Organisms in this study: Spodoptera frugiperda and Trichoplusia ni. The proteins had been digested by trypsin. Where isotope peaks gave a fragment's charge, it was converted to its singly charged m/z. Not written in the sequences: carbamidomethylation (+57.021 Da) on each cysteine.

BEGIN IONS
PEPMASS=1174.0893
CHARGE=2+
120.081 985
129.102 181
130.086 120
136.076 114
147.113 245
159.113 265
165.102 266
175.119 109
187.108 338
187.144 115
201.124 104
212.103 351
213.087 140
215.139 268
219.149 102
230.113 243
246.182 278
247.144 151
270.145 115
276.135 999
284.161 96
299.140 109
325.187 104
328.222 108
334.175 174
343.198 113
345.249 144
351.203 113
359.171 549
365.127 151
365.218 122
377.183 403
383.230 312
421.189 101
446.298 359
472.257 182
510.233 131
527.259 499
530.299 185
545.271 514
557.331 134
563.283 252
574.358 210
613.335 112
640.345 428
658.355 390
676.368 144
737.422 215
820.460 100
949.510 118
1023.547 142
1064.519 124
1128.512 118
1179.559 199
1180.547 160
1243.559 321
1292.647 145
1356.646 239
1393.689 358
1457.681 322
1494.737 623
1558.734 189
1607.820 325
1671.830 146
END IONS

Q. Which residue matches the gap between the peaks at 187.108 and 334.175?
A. The gap is 147.067, which matches phenylalanine (F), residue mass 147.068.

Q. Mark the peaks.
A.
m/z 147.113: y1 +K
m/z 246.182: y2 +V
m/z 345.249: y3 +V
m/z 446.298: y4 +T
m/z 574.358: y5 +Q
m/z 737.422: y6 +Y
m/z 1128.512: y9 +DEM(+15.99)
m/z 1243.559: y10 +D
m/z 1356.646: y11 +L
m/z 1457.681: y12 +T
m/z 1558.734: y13 +T
m/z 1671.830: y14 +L
m/z 187.108: b2 +SV
m/z 334.175: b3 +F
m/z 563.283: b5 +QT
m/z 676.368: b6 +L
m/z 129.102: y1-18
m/z 130.086: y1-17
m/z 328.222: y3-17
m/z 557.331: y5-17
m/z 820.460: y7-64
m/z 1179.559: y10-64
m/z 1292.647: y11-64
m/z 1393.689: y12-64
m/z 1494.737: y13-64
m/z 1607.820: y14-64
m/z 545.271: b5-18
m/z 658.355: b6-18
m/z 159.113: a2
m/z 187.144: internal TL-28
m/z 201.124: internal TV
m/z 212.103: internal QT-18
m/z 215.139: internal TL
m/z 219.149: internal VF-28
m/z 230.113: internal QT
m/z 247.144: internal VF
m/z 276.135: internal FQ
m/z 325.187: internal QTL-18
m/z 343.198: internal QTL
m/z 359.171: internal FQT-18
m/z 377.183: internal FQT
m/z 120.081: immonium F
m/z 136.076: immonium Y

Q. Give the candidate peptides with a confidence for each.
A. SVFQTLLTTLDDEM(+15.99)YQTVVK (confident)

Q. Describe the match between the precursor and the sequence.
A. m/z (calc) = 1174.0905; error = -1.0 ppm.

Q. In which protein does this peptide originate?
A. SFRICE_012128 (SFRICE_012128, A0A2H1WIW9, Spodoptera frugiperda), residues 260 to 279 (not unique: other genes encoding it, 1).